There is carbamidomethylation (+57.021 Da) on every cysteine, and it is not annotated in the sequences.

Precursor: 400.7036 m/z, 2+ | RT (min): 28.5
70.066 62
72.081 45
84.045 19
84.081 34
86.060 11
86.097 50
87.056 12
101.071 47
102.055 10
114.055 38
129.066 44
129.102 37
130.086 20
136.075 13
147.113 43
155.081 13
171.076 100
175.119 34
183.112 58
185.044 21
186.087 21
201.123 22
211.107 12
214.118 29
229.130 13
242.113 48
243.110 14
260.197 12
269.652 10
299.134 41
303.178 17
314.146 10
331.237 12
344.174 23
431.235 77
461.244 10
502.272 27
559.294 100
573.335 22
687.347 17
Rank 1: (ac)-AGAGAGAGAR, 0.99
Modifications: acetylation on the N-terminus; Chemical formula: C31H53N13O12; Calculated monoisotopic mass: 799.3937 Da; Precursor error: -1.3 ppm; Neutral mass: 799.393 Da; Order taken from the database: G6-A7, G8-A9
Identified fragments:
86.060,a1
101.071,GA-CO internal
114.055,b1
129.066,GA internal
171.076,b2
175.119,y1
186.087,GAG internal
214.118,a3
229.130,y2-NH3
242.113,b3
299.134,b4
303.178,y3
431.235,y5
502.272,y6
559.294,y7
687.347,y9

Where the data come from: The sample comes from Homo sapiens. Fragmentation technique: HCD.